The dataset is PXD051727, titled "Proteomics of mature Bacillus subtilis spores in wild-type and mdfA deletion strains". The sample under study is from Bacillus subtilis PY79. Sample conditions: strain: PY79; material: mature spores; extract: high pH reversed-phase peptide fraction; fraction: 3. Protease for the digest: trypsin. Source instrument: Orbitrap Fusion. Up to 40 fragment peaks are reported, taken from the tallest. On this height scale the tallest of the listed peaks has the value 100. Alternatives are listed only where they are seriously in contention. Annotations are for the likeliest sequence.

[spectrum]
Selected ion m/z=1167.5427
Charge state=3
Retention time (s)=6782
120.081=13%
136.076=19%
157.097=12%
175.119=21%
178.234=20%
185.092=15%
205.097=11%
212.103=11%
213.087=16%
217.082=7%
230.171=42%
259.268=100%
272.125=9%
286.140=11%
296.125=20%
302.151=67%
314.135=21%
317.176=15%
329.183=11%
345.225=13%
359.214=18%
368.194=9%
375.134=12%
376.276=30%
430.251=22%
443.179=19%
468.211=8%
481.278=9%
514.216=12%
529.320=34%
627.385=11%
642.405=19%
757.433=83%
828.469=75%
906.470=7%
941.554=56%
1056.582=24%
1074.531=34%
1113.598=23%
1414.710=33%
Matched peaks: y1 +W = 205.097, y2 +P = 302.151, b1 +[+229.1629]-E = 359.214, b2 +A = 430.251, b3 +V = 529.320, b4 +L = 642.405, b5 +D = 757.433, b6 +A = 828.469, b7 +I = 941.554, int(PS-CO) = 157.097, int(PS) = 185.092, int(NP) = 212.103, int(DP) = 213.087, int(SE) = 217.082, int(TSP) = 286.140, int(PSE-H2O) = 296.125, int(PSE) = 314.135, int(PSEE) = 443.179, int(PSEEA) = 514.216, Imm-F = 120.081, Imm-Y = 136.076, intact tag = 230.171
Interpretation: [+229.1629]-EAVLDAINGWDPSEEALYYFNPDTATSPW
Estimated confidence: probable
Modified residues: a TMT 6/10/11-plex tag on the N-terminus
Molecular formula: C158[13C]4H227N34[15N]O52
Monoisotopic mass: 3499.6299 Da
Taxon: Bacillus subtilis
Measured neutral mass: 3499.606 Da